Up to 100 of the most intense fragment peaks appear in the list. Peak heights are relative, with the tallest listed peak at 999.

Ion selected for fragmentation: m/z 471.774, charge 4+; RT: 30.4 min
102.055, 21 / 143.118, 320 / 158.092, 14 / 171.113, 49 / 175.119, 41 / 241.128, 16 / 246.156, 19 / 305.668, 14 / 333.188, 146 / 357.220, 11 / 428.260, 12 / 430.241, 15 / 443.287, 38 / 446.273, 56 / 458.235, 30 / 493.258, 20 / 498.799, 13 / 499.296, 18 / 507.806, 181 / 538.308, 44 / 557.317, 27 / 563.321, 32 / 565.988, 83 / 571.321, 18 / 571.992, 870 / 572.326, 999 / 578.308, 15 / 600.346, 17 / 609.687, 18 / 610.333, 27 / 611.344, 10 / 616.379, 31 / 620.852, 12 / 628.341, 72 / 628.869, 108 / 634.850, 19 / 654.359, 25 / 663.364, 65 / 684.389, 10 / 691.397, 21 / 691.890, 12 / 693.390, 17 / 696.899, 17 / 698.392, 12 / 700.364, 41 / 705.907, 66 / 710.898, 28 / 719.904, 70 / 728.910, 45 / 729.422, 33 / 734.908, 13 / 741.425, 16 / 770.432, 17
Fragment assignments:
* 572.326 = y10++
* 571.992 = y15+++
* 143.118 = a2
* 507.806 = y9++
* 333.188 = y3
* 628.869 = y11++
* 628.341 = b6
* 719.904 = b13++
* 663.364 = b12++
* 446.273 = y4
* 171.113 = b2
* 728.910 = y13++
* 538.308 = y14+++
* 175.119 = y1
* 443.287 = y8++
* 563.321 = y10-H2O++
* 616.379 = y6
* 458.235 = TRAE internal
* 710.898 = b13-H2O++
* 610.333 = b6-H2O
* 654.359 = b12-H2O++
* 102.055 = Imm-E
* 246.156 = y2
* 634.850 = b11++
* 499.296 = b5
* 609.687 = y16+++
* 600.346 = a6
* 693.390 = y12++
* 741.425 = b7
* 578.308 = b10++
* 305.668 = b6-H2O++
* 158.092 = y1-NH3
* 498.799 = y9-H2O++
* 428.260 = b4
* 684.389 = y12-H2O++
Possible sequences:
1) GLTRAELEERLGLLSAR (0.99)
Formula: C80H142N26O26
Theoretical neutral mass: 1883.0589 Da
Bonds covered: 16 of 16
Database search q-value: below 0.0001
Protein match: Tetratricopeptide repeat protein (Amuc_1443, B2UKZ2)
Residues: 220-236
Species: Akkermansia muciniphila
Neutral mass: 1883.067 Da

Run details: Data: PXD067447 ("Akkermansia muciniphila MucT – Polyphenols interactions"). The sample comes from Akkermansia muciniphila ATCC BAA-835. Conditions of this sample: strain: MucT (ATCC BAA-835); material: cells; medium: basal medium; treatment: vehicle control; time: 21 h. Digestion: trypsin. Mass spectrometer: Orbitrap Exploris 480. Fragmentation method: HCD.